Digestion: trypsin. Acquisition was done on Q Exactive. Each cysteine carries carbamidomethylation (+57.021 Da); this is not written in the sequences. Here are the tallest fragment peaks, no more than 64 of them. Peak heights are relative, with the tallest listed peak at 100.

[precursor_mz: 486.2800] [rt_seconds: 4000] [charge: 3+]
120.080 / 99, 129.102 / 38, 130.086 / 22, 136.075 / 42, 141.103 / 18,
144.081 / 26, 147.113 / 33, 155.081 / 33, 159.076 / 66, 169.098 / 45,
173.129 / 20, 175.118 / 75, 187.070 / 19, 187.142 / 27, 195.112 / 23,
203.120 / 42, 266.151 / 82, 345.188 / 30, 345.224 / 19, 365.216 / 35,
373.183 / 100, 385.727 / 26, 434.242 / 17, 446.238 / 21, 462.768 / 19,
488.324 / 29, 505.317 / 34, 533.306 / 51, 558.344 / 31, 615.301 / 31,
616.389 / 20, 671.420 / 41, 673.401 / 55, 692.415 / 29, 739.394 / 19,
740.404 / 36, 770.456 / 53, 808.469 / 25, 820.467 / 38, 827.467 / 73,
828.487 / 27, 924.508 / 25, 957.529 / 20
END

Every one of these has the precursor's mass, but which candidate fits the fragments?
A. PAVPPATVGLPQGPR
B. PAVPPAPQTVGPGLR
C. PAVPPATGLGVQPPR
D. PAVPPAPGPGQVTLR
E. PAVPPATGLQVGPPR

Choice D, PAVPPAPGPGQVTLR. b and y ions with a match: 5 for A, 7 for B, 5 for C, 11 for D and 5 for E.

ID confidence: almost certain
Interpreted peaks: internal-PPA = 266.151; y1 = 175.118; y8 = 827.467; y6 = 673.401; y7 = 770.456; b6 = 533.306; b2 = 169.098; b4 = 365.216; a6 = 505.317; y4 = 488.324; y7++ = 385.727; y5 = 616.389; y9++ = 462.768; a2 = 141.103